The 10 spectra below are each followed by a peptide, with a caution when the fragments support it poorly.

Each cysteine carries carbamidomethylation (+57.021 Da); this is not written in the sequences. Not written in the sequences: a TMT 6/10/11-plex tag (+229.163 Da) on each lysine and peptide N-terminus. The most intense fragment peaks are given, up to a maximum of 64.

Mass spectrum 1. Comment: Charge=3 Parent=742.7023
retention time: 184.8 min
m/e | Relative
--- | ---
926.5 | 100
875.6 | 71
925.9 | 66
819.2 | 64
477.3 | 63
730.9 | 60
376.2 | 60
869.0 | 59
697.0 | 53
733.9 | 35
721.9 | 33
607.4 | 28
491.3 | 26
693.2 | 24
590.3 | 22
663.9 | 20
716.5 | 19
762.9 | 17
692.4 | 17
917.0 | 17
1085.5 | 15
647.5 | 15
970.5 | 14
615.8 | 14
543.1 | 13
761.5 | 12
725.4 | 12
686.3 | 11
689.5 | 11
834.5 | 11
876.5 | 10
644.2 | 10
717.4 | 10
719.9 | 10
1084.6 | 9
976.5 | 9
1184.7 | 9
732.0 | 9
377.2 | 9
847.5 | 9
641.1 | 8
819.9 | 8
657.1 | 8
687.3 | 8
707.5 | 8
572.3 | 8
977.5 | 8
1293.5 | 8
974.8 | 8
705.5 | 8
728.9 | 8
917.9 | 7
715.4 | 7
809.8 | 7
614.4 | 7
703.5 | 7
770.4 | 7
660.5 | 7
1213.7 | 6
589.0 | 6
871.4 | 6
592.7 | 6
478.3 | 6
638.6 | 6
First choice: SVNWMEDSDVEDLTK - 90%
PTMs: only the fixed ones
Theoretical neutral mass: 2225.0928 Da
Bonds covered: 9 of 14
Species: Rattus norvegicus
Order not fixed by the main ion series: S1-W4, D7-D9
Ions assigned: 376.2 y1, 377.2 y1 M+1, 477.3 y2, 478.3 y2 M+1, 572.3 y3-H2O, 590.3 y3, 647.5 b9++, 697.0 b10++, 705.5 y4, 716.5 b4, 717.4 b4 M+1, 761.5 b11++, 809.8 b12-H2O++, 819.2 b12++, 834.5 y5, 847.5 b5, 875.6 b13++, 917.0 b14-H2O++, 925.9 b14++, 976.5 b6, 1293.5 b9

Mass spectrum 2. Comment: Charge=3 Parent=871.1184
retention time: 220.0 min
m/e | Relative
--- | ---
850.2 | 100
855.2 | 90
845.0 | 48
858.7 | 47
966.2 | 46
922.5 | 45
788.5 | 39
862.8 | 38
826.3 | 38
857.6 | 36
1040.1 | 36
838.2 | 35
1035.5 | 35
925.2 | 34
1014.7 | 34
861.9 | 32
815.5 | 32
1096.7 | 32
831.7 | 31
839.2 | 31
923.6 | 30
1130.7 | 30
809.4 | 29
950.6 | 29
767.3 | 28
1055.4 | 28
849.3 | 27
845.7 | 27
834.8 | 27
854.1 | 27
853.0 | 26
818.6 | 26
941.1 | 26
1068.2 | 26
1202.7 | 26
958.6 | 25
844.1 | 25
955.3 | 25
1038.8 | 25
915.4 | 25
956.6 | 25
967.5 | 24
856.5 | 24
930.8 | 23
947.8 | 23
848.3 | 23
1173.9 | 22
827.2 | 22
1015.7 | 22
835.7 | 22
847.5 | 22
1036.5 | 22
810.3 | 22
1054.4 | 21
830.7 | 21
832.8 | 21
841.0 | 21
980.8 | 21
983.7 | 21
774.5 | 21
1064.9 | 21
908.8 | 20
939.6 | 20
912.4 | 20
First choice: unidentified

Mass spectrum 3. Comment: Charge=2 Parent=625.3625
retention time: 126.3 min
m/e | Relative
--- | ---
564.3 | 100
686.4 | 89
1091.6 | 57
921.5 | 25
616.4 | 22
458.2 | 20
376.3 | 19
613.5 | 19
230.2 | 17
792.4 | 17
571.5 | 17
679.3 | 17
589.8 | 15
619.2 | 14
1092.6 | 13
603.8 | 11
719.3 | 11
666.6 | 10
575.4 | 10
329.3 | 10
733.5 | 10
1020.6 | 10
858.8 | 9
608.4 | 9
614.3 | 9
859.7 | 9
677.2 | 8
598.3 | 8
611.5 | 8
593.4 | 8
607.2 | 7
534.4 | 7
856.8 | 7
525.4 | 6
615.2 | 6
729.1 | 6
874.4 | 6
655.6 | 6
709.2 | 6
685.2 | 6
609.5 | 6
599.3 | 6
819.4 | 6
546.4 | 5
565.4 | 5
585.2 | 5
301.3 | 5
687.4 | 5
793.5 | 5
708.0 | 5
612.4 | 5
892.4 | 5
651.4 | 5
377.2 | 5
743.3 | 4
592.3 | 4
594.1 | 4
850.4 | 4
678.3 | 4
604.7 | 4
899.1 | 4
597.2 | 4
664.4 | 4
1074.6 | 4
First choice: VEIDGMK - 99%
PTMs: only the fixed ones
Theoretical neutral mass: 1248.7154 Da
Bonds covered: 6 of 6
Order not fixed by the main ion series: none
Ions assigned: 301.3 a1, 329.3 b1, 376.3 y1, 377.2 y1 M+1, 458.2 b2, 546.4 y3-H2O, 564.3 y3, 565.4 y3 M+1, 571.5 b3, 616.4 precursor-H2O++, 679.3 y4, 686.4 b4, 687.4 b4 M+1, 743.3 b5, 792.4 y5, 793.5 y5 M+1, 874.4 b6, 921.5 y6

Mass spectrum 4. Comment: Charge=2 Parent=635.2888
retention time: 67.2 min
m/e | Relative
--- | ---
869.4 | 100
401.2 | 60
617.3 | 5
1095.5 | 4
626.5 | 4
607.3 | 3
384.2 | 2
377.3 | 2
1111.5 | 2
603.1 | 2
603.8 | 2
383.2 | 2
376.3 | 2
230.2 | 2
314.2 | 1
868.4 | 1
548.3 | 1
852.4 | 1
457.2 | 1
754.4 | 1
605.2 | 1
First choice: SNCYDPER - 85%
PTMs: only the fixed ones
Theoretical neutral mass: 1268.5658 Da
Bonds covered: 3 of 7
Species: Rattus norvegicus
Order not fixed by the main ion series: S1-Y4, P6-E7
Ions assigned: 384.2 y3-NH3, 401.2 y3, 626.5 precursor-H2O++, 754.4 b4, 869.4 b5, 1095.5 b7

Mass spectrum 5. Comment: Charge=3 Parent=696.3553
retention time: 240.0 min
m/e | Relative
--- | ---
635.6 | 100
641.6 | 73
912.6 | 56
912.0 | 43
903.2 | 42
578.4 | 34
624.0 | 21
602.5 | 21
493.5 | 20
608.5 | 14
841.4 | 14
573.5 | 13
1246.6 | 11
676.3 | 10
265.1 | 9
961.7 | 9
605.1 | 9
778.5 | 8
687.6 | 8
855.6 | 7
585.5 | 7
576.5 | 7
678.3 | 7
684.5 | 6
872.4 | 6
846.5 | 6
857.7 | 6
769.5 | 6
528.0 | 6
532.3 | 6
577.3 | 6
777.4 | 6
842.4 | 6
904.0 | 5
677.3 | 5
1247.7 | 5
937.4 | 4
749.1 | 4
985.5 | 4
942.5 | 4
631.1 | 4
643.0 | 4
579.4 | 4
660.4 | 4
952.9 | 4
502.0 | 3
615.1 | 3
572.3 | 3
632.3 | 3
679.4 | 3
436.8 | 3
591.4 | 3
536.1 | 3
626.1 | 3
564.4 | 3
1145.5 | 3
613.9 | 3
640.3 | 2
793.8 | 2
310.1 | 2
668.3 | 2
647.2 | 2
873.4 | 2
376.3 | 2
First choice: EIAAEELCTPPDPGLVF - 90%
PTMs: only the fixed ones
Theoretical neutral mass: 2086.0495 Da
Bonds covered: 8 of 16
Species: Rattus norvegicus
Order not fixed by the main ion series: E1-E6, P13-L15
Ions assigned: 265.1 y2, 493.5 b7++, 532.3 y5, 573.5 b8++, 624.0 b9++, 647.2 y6, 778.5 b12++, 841.4 y8, 842.4 y8 M+1, 872.4 b6, 873.4 b6 M+1, 903.2 b15-H2O++, 912.0 b15++, 942.5 y9, 961.7 b16++, 985.5 b7, 1145.5 b8, 1246.6 b9, 1247.7 b9 M+1

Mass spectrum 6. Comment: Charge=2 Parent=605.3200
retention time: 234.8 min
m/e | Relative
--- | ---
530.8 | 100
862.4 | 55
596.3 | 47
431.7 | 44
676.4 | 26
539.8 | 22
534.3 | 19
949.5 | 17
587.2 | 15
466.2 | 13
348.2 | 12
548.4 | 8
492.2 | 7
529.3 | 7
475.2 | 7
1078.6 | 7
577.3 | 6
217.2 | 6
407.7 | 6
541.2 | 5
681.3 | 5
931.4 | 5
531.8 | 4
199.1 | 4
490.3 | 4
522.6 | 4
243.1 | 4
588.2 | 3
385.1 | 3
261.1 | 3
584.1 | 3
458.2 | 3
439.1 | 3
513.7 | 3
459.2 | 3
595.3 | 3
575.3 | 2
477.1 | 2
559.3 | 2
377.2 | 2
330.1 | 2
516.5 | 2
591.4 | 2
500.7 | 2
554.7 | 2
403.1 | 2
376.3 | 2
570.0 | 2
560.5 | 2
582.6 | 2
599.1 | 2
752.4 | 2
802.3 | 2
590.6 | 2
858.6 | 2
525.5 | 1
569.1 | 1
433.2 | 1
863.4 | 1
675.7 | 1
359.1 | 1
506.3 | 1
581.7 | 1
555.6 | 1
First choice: EVAFWSEL - 99%
PTMs: only the fixed ones
Theoretical neutral mass: 1208.6280 Da
Bonds covered: 6 of 7
Order not fixed by the main ion series: E1-V2
Ions assigned: 243.1 y2-H2O, 261.1 y2, 330.1 y3-H2O, 348.2 y3, 458.2 b2, 529.3 b3, 534.3 y4, 596.3 precursor-H2O++, 676.4 b4, 681.3 y5, 862.4 b5, 863.4 b5 M+1, 931.4 b6-H2O, 949.5 b6, 1078.6 b7

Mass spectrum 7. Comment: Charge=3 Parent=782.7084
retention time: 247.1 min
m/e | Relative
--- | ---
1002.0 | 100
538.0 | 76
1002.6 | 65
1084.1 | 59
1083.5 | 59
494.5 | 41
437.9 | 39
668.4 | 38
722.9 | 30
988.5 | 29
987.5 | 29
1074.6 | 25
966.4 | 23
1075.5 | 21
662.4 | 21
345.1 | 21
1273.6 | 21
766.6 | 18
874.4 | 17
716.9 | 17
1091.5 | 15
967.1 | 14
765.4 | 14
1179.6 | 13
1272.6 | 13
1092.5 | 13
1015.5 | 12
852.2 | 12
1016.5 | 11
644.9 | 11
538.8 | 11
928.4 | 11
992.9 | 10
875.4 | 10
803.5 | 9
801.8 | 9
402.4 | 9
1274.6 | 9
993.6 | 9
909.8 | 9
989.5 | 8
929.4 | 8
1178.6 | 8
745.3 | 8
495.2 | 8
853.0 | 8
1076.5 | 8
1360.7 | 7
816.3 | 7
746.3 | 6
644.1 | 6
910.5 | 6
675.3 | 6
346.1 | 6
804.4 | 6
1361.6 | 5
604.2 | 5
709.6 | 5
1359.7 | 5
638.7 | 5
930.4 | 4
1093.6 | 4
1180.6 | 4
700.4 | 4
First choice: ENMAQALSPDMLATDLAYY - 90%
PTMs: only the fixed ones
Theoretical neutral mass: 2345.1122 Da
Bonds covered: 15 of 18
Species: Rattus norvegicus
Order not fixed by the main ion series: E1-M3, P9-D10
Ions assigned: 345.1 y2, 402.4 b5++, 437.9 b6++, 494.5 b7++, 538.0 b8++, 604.2 b3, 644.1 b10++, 675.3 b4, 700.4 b11-H2O++, 709.6 b11++, 745.3 y6, 801.8 b13++, 803.5 b5, 804.4 b5 M+1, 816.3 y7, 852.2 b14++, 874.4 b6, 875.4 b6 M+1, 909.8 b15++, 929.4 y8, 930.4 y8 M+1, 966.4 b16++, 987.5 b7, 1002.0 b17++, 1074.6 b8, 1075.5 b8 M+1, 1083.5 b18++, 1272.6 y11, 1359.7 y12

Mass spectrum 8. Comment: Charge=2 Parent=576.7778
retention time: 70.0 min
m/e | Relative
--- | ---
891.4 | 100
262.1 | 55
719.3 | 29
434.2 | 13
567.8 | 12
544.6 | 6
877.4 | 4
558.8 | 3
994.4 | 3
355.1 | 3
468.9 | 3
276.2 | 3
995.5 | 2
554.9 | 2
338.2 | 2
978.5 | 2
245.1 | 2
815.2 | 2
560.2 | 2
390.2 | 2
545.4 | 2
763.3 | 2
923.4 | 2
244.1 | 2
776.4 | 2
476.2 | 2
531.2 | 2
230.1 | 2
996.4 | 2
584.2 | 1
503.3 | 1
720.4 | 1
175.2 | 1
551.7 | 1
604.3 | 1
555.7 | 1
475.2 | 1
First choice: CLTDGDSR - 99%
PTMs: only the fixed ones
Theoretical neutral mass: 1151.5444 Da
Bonds covered: 6 of 7
Species: Rattus norvegicus
Order not fixed by the main ion series: L2-T3
Ions assigned: 245.1 y2-NH3, 262.1 y2, 390.2 b1, 434.2 y4, 567.8 precursor-H2O++, 604.3 b3, 719.3 b4, 720.4 b4 M+1, 776.4 b5, 891.4 b6, 978.5 b7

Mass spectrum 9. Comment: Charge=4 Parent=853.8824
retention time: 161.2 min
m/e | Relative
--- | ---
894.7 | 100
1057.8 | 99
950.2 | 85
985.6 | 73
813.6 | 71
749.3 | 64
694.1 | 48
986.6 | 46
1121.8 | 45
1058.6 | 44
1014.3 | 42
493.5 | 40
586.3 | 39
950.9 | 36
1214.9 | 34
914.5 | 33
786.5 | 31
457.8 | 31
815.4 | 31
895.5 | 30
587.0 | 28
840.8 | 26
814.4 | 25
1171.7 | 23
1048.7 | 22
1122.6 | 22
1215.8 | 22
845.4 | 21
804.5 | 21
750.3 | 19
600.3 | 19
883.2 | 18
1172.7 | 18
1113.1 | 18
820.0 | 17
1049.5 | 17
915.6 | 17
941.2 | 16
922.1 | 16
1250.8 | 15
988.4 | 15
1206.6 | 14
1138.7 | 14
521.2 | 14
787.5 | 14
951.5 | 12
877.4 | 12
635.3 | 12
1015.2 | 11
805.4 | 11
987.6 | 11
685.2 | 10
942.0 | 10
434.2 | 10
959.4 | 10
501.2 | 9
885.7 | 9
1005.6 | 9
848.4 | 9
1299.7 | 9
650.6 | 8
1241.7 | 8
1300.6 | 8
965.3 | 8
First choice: GVDVSQVAWQSQGDTPCSCCIVNNSN[Deamidated]GSR - 90%
PTMs: deamidation on N26
Theoretical neutral mass: 3411.5081 Da
Bonds covered: 13 of 28
Species: Rattus norvegicus
Order not fixed by the main ion series: G1-D3, S5-Q6, Q10-Q12, G13-T15, P16-I21, N26-R29
Ions assigned: 434.2 y4, 501.2 b3, 521.2 y5, 600.3 b4, 635.3 y6, 749.3 y7, 750.3 y7 M+1, 813.6 y14++, 815.4 b6, 848.4 y8, 894.7 b15++, 914.5 b7, 915.6 b7 M+1, 950.2 y17++, 985.6 b8, 986.6 b8 M+1, 1014.3 y18++ or b17-H2O++, 1057.8 y19++ or b18-H2O++, 1121.8 y20++, 1171.7 b9, 1172.7 b9 M+1, 1214.9 y21++, 1299.7 b10 or y23++

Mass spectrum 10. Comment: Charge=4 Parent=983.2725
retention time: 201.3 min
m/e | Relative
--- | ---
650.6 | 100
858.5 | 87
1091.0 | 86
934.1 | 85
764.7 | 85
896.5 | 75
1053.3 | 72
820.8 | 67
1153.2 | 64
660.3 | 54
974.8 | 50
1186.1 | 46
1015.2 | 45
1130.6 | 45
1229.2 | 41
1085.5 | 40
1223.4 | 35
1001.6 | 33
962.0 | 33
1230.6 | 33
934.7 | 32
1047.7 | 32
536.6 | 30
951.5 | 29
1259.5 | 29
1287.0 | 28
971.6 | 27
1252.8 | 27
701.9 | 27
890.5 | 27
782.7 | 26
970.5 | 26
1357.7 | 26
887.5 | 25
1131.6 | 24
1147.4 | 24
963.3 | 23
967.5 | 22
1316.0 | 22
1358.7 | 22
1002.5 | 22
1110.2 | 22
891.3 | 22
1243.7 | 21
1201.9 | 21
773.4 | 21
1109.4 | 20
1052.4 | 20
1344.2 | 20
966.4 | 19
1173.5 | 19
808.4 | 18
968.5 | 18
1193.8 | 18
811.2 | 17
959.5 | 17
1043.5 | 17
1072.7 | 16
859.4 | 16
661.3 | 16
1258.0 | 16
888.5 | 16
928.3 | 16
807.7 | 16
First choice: RTLQTLEIDLDSMKNQNINLENNLGEVEAR isolated at M+1 - 30%; else RTLQTLEIDLDSMKN[Deamidated]QNINLENNLGEVEAR - 25%; else RTLQ[Deamidated]TLEIDLDSMKNQNINLENNLGEVEAR - 20%; else RTLQTLEIDLDSMKNQN[Deamidated]INLENNLGEVEAR - 10%
Species: Rattus norvegicus
Ions assigned (first sequence): 536.6 b7++, 650.6 b9++, 660.3 y6, 661.3 y6 M+1, 764.7 b11++, 773.4 y7, 782.7 b16+++, 820.8 b17+++, 858.5 b18+++, 887.5 y8, 888.5 y8 M+1, 896.5 b19+++, 934.1 b20+++, 1001.6 y9, 1002.5 y9 M+1, 1015.2 b22+++, 1052.4 b14++, 1091.0 b24+++, 1109.4 b15++, 1130.6 y10, 1131.6 y10 M+1, 1173.5 b16++, 1201.9 y19++, 1230.6 b17++, 1243.7 y11, 1259.5 y20++, 1287.0 b18++, 1316.0 y21++, 1344.2 b19++, 1357.7 y12, 1358.7 y12 M+1

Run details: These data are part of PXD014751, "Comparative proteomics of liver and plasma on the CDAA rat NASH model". Sample: Rattus norvegicus. Recorded for this sample: strain: Han Wistar (RjHan:WI); time: 12 weeks on diet; diet: CDAA and CSAA animals mixed in one TMT plex. Proteolysis: trypsin. Note that the data were acquired on Orbitrap Fusion Lumos with CID fragmentation. Low-resolution MS/MS; allow 0.5 m/z on fragment masses.